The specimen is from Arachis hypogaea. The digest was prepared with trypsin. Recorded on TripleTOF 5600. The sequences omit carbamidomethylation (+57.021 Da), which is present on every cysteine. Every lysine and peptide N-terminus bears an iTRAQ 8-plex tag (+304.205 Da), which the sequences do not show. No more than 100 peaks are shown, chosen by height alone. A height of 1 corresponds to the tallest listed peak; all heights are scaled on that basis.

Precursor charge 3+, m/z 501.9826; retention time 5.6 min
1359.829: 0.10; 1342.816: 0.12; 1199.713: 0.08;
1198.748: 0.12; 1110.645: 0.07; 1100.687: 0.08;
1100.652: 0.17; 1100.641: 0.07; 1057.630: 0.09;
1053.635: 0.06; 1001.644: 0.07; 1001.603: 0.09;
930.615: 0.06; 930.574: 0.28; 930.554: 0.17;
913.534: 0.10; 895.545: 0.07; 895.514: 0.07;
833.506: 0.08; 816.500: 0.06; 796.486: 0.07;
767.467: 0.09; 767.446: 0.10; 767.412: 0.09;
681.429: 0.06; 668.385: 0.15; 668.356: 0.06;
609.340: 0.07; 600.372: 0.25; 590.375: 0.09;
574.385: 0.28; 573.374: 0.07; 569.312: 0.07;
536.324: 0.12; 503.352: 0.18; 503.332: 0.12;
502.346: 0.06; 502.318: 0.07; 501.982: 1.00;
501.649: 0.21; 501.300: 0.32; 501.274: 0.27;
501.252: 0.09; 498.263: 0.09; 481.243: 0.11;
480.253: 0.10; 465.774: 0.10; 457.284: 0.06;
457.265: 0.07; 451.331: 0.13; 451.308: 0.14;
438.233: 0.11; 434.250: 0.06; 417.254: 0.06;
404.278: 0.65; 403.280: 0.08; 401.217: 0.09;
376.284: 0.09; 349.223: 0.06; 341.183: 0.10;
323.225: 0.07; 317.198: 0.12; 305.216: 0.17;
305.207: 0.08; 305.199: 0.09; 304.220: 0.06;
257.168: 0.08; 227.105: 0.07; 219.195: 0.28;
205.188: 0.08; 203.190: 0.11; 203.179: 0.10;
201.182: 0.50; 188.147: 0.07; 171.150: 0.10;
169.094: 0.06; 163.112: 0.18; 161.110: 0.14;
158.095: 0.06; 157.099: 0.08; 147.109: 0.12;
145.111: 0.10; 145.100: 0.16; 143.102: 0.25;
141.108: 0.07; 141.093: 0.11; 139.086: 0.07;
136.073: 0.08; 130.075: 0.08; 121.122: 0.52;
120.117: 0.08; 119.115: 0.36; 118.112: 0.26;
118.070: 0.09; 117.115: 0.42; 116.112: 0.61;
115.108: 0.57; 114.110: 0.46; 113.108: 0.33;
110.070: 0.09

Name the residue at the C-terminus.
That is lysine (K).

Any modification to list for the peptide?
No, there is none to report.

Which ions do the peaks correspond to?
451.308: y1 +K | 304.220: y2++ +R | 833.506: y4 +PE | 417.254: y4++ | 930.574: y5 +P | 465.774: y5++ | 1001.603: y6 +A | 1100.687: y7 +V | 404.278: b1 +V | 574.385: b3 +VA | 1053.635: b7 | 590.375: y2-NH3 | 816.500: y4-NH3 | 913.534: y5-NH3 | 457.265: y5-NH3++ | 376.284: a1 | 501.982: p+++ | 480.253: internal PPER | 305.216: cleaved tag | 113.108: reporter | 114.110: reporter | 115.108: reporter | 116.112: reporter | 117.115: reporter | 118.112: reporter | 119.115: reporter | 120.117: reporter | 121.122: reporter | 502.318: p+++ M+1

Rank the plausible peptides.
VVAPPERK, 99%

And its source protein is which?
Actin (Ahy_A10g048551, A0A445B5F8), residues 331 to 338 (shared; other genes: 16).

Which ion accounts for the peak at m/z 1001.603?
m/z 1001.603 is y6: the last 6 residues (APPERK), charge 1+.

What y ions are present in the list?
y1, y2, y4, y5, y6 and y7.

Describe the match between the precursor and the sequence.
Calculation gives m/z 501.9871, hence an error of -8.9 ppm.